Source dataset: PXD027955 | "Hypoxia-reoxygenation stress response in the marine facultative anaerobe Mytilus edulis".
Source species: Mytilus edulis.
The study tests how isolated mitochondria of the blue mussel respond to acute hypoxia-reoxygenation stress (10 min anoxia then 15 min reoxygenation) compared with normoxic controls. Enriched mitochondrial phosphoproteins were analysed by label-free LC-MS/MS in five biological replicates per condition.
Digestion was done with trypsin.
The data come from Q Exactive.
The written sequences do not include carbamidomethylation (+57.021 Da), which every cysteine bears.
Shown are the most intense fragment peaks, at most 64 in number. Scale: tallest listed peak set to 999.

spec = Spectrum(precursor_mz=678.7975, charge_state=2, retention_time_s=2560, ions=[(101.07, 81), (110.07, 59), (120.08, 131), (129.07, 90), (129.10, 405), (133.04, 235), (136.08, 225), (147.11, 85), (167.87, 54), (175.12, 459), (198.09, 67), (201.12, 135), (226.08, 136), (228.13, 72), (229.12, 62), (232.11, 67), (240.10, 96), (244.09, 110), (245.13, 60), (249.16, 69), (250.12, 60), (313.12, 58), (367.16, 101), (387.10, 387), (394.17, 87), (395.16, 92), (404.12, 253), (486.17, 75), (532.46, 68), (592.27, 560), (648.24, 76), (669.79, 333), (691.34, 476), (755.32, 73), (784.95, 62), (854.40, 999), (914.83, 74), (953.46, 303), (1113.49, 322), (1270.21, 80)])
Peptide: QDCVYVSTNDR
How sure: 0.99
Modified residues: only the fixed ones; Calculated mass: 1355.5776 Da; Bonds covered: 6 of 10; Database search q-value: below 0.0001; Protein's organism: Mytilus edulis; Precursor neutral mass: 1355.580 Da
Explained peaks:
* 101.07 = a1
* 133.04 = imm(C(cam))
* 136.08 = imm(Y)
* 175.12 = y1
* 226.08 = b2-H2O
* 244.09 = b2
* 387.10 = b3-NH3
* 404.12 = b3
* 486.17 = b4-NH3
* 592.27 = y5
* 648.24 = b5-H2O
* 669.79 = precursor-H2O²⁺
* 691.34 = y6
* 854.40 = y7
* 953.46 = y8
* 1113.49 = y9